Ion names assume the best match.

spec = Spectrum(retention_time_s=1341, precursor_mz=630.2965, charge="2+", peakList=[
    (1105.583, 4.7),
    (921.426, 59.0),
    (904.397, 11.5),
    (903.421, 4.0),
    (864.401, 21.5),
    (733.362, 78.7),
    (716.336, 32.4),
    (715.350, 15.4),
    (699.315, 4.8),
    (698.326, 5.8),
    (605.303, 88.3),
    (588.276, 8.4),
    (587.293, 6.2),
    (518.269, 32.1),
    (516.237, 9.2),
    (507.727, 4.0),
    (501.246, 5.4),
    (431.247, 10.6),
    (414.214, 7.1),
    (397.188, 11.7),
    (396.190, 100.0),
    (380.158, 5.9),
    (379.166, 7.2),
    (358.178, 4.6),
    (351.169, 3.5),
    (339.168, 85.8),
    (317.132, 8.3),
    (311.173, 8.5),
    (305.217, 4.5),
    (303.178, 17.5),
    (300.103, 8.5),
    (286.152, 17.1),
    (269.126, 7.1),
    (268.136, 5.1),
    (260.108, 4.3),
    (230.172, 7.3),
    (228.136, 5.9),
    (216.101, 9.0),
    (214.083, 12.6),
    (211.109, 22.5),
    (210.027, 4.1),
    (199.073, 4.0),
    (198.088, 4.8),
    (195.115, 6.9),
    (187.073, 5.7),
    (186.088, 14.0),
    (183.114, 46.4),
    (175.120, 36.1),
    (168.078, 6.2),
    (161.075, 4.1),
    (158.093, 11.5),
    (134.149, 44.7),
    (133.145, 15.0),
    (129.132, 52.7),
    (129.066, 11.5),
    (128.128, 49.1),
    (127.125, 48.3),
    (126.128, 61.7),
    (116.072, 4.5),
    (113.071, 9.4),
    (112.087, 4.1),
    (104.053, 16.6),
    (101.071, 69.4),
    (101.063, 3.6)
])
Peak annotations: y1 +R = 175.120, y2 +Q = 303.178, y4 +SQ = 518.269, y5 +S = 605.303, y6 +Q = 733.362, y7 +M = 864.401, y8 +G = 921.426, b2 +QV = 228.136, b3 +Q[Ammonia-loss] = 339.168, b4 +G = 396.190, y1-NH3 = 158.093, y2-NH3 = 286.152, y3-NH3 = 414.214, y4-NH3 = 501.246, y5-H2O = 587.293, y5-NH3 = 588.276, y6-H2O = 715.350, y6-NH3 = 716.336, y6-H2O++ = 358.178, y8-H2O = 903.421, y8-NH3 = 904.397, y9-H2O++ = 507.727, b2-NH3 = 211.109, b4-NH3 = 379.166, a1 = 101.071, a3 = 311.173, internal QS-H2O = 198.088, internal QS = 216.101, internal MQ = 260.108, internal Q[Ammonia-loss]GM = 300.103, immonium M = 104.053, immonium R-NH3 = 112.087
Putative peptide: QVQ[Ammonia-loss]GMQSSQQR [0.80]; else Q[Ammonia-loss]VQGMQSSQQR [0.05]
Same sequence; the site is what is uncertain.
Source protein: V-type proton ATPase subunit G 2 (Atp6v1g2, Q9WTT4)
Species: Mus musculus

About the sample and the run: The specimen is from Mus musculus. Chronic restraint stress was used to model depression in mice, and proteins of the medial prefrontal cortex were compared between stressed and control mice by TMT-labelled quantitative proteomics. Differential proteins were analysed for functional enrichment, pointing to synaptic function, autophagy and Wnt2b/beta-catenin signalling. Sample conditions: material: medial prefrontal cortex. Digestion protease: trypsin. For these measurements the instrument was Orbitrap Fusion Lumos.